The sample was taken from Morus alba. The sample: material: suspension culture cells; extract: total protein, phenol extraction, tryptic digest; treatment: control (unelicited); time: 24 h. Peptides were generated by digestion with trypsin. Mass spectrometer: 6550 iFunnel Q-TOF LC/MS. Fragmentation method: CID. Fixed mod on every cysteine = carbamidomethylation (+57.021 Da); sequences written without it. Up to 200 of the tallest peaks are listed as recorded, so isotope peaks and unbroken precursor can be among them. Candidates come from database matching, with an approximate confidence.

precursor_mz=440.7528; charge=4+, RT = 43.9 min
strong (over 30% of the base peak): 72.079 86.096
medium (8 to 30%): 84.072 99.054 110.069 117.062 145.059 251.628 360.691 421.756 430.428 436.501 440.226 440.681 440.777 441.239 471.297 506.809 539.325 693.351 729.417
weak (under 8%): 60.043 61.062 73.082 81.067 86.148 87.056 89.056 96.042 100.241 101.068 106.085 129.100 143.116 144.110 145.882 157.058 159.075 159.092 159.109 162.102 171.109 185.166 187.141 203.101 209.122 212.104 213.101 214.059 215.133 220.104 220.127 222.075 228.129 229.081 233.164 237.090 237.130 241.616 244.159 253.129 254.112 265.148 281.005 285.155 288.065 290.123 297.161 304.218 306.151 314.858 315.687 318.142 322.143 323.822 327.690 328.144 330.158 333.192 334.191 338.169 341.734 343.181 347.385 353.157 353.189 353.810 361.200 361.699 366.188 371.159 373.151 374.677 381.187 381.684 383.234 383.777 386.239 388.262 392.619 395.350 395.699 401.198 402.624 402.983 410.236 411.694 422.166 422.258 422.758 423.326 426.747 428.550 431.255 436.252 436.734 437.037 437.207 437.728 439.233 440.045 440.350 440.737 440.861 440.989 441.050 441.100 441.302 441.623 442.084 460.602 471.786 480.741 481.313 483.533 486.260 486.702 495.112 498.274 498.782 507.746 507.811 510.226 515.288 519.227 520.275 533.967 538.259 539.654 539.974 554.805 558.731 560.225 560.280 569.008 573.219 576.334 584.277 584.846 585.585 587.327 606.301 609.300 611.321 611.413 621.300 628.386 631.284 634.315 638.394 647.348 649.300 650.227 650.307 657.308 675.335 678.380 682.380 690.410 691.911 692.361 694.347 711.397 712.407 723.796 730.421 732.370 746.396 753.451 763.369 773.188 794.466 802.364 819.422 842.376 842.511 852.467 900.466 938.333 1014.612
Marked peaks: 515.288 is y4, 628.386 is y5 +L, 729.417 is y6 +T, 842.511 is y7 +I, 421.756 is y7++, 471.297 is y8++ +V, 506.809 is y9++ +A, 584.846 is y11++ +GV, 690.410 is y13++ +PN, 460.602 is y13+++, 145.059 is b2 +GS, 381.187 is b4 +VH, 649.300 is b7 +PNG, 819.422 is b9 +VA, 129.100 is y1-H2O, 383.234 is y3-NH3, 711.397 is y6-H2O, 576.334 is y11-NH3++, 631.284 is b7-H2O, 401.198 is b9-H2O++, 900.466 is b10-H2O, 353.189 is a4, 436.252 is p-H2O++++, 436.501 is p-NH3++++, 587.327 is p+++, 60.043 is imm. S, 72.079 is imm. V, 86.096 is imm. L/I, 87.056 is imm. N, 110.069 is imm. H, 73.082 is imm. V M+1, 422.258 is y7++ M+1, 422.758 is y7++ M+2, 730.421 is y6 M+1
Best candidate: GSVHPNGVAVITLDRPK
Confidence in the match: secure
Runners-up: none found
Mods: none
Molecular formula: C77H130N24O23
Monoisotopic mass: 1758.9741 Da
Intensity explained: 33%
From protein: 3-hydroxyisobutyryl-CoA hydrolase (L484_020850, W9QGV5)
Location: 76-92
Precursor neutral mass: 1758.982 Da